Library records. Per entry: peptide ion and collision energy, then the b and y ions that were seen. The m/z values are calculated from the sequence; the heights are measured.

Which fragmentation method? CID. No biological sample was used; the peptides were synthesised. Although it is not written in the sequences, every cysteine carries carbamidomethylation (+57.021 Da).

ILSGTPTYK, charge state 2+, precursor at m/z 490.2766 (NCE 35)
* 147.11(1) y1
* 227.18(38) b2
* 254.64(1) y4^2+
* 310.18(1) y2
* 314.21(4) b3
* 371.23(1) b4
* 377.19(1) y7^2+
* 411.22(1) y3
* 433.73(2) y8^2+
* 508.28(4) y4
* 569.33(1) b6
* 609.32(2) y5
* 666.35(7) y6
* 670.38(1) b7
* 753.38(100) y7
* 833.44(1) b8
* 866.46(4) y8

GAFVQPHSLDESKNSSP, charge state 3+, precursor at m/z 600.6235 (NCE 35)
* 203.10(2) y2
* 276.13(12) b3
* 290.13(1) y3
* 310.16(1) y6^2+
* 369.19(2) b7^2+
* 375.20(14) b4
* 404.18(2) y4
* 432.19(4) y8^2+
* 469.25(12) b9^2+
* 503.26(14) b5
* 532.25(7) y10^2+
* 532.27(7) y5
* 591.28(100) b11^2+
* 619.30(3) y6
* 649.30(55) y12^2+
* 713.33(34) y13^2+
* 737.37(1) b7
* 748.35(8) y7
* 762.87(51) y14^2+
* 799.38(10) b15^2+
* 824.40(3) b8
* 836.40(28) y15^2+
* 842.90(92) b16^2+
* 863.37(3) y8
* 937.49(2) b9
* 976.46(1) y9
* 1052.52(1) b10
* 1063.49(1) y10
* 1268.59(1) b12

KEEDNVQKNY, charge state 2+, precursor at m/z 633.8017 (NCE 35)
* 182.08(1) y1
* 258.14(7) b2
* 296.12(31) y2
* 308.63(1) b5^2+
* 326.18(1) y5^2+
* 358.17(1) b6^2+
* 383.20(1) y6^2+
* 387.19(8) b3
* 422.20(1) b7^2+
* 424.22(37) y3
* 440.71(1) y7^2+
* 486.24(7) b8^2+
* 502.21(71) b4
* 505.23(1) y8^2+
* 543.26(77) b9^2+
* 552.28(58) y4
* 616.26(62) b5
* 651.35(5) y5
* 715.33(36) b6
* 765.39(61) y6
* 843.38(65) b7
* 880.42(12) y7
* 971.48(100) b8
* 1009.46(20) y8
* 1085.52(1) b9
* 1138.50(25) y9

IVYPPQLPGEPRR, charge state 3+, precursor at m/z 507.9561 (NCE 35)
* 166.11(1) y2^2+
* 175.12(1) y1
* 213.16(8) b2
* 214.64(1) y3^2+
* 279.16(1) y4^2+
* 307.67(1) y5^2+
* 331.22(2) y2
* 356.20(1) y6^2+
* 376.22(4) b3
* 428.27(1) y3
* 473.28(1) b4
* 525.30(3) y9^2+
* 557.32(1) y4
* 570.33(1) b5
* 573.82(16) y10^2+
* 614.34(2) y5
* 655.35(100) y11^2+
* 674.37(4) b12^2+
* 698.39(1) b6
* 704.89(4) y12^2+
* 811.47(5) b7
* 824.47(1) y7
* 908.52(1) b8
* 952.53(1) y8
* 1049.59(1) y9
* 1094.59(1) b10
* 1191.64(1) b11

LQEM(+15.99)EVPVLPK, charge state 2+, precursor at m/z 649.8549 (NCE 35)
* 242.15(15) b2
* 244.17(57) y2
* 277.19(4) y5^2+
* 357.25(20) y3
* 371.19(7) b3
* 391.24(13) y7^2+
* 456.32(26) y4
* 464.76(1) y8^2+
* 518.23(11) b4
* 529.28(11) y9^2+
* 553.37(97) y5
* 593.31(9) y10^2+
* 746.34(50) b6
* 781.48(7) y7
* 843.39(37) b7
* 928.52(14) y8
* 942.46(19) b8
* 1055.54(100) b9
* 1057.56(66) y9
* 1152.60(4) b10
* 1185.62(1) y10

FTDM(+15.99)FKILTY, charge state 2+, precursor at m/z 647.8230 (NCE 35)
* 182.08(2) y1
* 249.12(5) b2
* 283.13(55) y2
* 319.20(1) y5^2+
* 364.15(5) b3
* 396.21(6) y3
* 450.22(1) b7^2+
* 466.25(8) y7^2+
* 506.76(4) b8^2+
* 509.30(3) y4
* 511.19(10) b4
* 523.77(8) y8^2+
* 557.29(48) b9^2+
* 574.29(7) y9^2+
* 637.39(11) y5
* 658.25(18) b5
* 784.46(12) y6
* 786.35(9) b6
* 899.43(20) b7
* 931.50(7) y7
* 1012.52(100) b8
* 1046.52(17) y8
* 1113.56(34) b9
* 1147.57(2) y9

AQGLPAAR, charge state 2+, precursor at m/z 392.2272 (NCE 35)
* 175.12(1) y1
* 200.10(35) b2
* 207.63(1) y4^2+
* 246.16(2) y2
* 257.12(7) b3
* 264.17(1) y5^2+
* 292.68(1) y6^2+
* 317.19(1) y3
* 356.71(3) y7^2+
* 370.21(53) b4
* 414.25(83) y4
* 467.26(1) b5
* 527.33(5) y5
* 538.30(1) b6
* 584.35(100) y6
* 609.34(1) b7
* 712.41(1) y7